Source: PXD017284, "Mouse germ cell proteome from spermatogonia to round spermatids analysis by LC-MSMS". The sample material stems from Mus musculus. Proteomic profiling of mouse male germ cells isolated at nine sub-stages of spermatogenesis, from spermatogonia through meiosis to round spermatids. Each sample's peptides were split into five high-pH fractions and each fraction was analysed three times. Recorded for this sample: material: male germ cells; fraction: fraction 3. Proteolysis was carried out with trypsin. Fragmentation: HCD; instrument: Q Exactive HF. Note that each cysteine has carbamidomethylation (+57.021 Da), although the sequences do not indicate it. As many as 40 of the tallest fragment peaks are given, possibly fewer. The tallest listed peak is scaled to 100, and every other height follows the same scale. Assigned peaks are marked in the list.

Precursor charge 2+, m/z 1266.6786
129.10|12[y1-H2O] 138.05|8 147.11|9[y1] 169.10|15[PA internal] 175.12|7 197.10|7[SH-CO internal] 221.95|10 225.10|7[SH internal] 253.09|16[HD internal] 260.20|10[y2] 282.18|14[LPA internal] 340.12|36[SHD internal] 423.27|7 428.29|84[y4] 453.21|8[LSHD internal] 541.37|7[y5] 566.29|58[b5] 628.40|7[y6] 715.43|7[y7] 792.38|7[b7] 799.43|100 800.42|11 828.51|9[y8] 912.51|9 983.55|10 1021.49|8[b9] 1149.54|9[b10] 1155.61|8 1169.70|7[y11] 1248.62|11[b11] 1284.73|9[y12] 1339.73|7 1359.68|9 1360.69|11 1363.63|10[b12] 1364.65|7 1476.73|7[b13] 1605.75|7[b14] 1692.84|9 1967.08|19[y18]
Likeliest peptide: ILSHDPETQQVDIEVLSSLPALK
How sure: 0.99
Modifications: none
Elemental formula: C112H186N28O38
Calculated mass: 2531.3483 Da
Precursor error: -2.2 ppm
Explained intensity: 65%
Cleavages seen: 15 of 22
Protein: Coilin (Coil, Q5SU73)
Location: 497-519